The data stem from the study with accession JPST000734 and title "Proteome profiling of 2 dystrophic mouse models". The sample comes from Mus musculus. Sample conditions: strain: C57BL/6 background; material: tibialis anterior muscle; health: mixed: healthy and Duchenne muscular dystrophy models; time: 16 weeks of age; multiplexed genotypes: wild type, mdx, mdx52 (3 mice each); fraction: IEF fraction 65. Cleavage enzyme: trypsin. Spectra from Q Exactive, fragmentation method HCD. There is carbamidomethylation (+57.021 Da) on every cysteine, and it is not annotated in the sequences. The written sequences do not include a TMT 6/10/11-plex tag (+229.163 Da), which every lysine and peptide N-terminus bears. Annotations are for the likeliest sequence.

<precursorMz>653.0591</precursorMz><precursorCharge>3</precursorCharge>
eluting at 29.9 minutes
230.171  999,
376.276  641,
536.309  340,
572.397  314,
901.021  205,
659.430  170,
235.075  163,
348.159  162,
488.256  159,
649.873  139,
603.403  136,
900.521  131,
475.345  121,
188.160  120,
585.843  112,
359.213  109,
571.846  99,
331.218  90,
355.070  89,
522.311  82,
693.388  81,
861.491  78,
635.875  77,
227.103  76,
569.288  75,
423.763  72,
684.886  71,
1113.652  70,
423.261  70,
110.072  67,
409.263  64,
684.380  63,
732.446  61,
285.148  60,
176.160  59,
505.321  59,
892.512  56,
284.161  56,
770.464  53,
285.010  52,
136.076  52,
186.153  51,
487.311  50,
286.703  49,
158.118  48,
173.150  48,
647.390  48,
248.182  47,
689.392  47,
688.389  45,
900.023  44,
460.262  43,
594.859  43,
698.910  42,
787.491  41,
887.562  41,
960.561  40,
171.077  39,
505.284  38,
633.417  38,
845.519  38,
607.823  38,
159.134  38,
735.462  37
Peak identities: internal PE 227.103, whole tag 230.171, internal SPV 284.161, y3²⁺ 286.703, a1 331.218, b1 359.213, y1 376.276, b3²⁺ 423.261, b3²⁺ isotope 423.763, a2 460.262, y2 475.345, internal EK 487.311, b2 488.256, b5²⁺ 536.309, y3 572.397, b6²⁺ 585.843, b7²⁺ 649.873, y4 659.430, b8-H2O²⁺ 684.380, b8-H2O²⁺ isotope 684.886, b8²⁺ 693.388, y9²⁺ 735.462, y5-NH3 770.464, y5 787.491, b3 845.519
Interpretation: EEKPEVQSPVK
Match confidence: very high
Mods: only the fixed ones; Formula: C79[13C]12H152N17[15N]3O26; Calculated mass: 1956.1500 Da; Precursor error: +2.8 ppm; Explained intensity: 59%; Cleavages seen: 9 of 10; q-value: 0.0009; From protein: (E3-independent) E2 ubiquitin-conjugating enzyme UBE2O (Ube2o, Q6ZPJ3); Position in protein: 886-896; Protein's organism: Mus musculus; Residues whose order the peaks leave open: P4-E5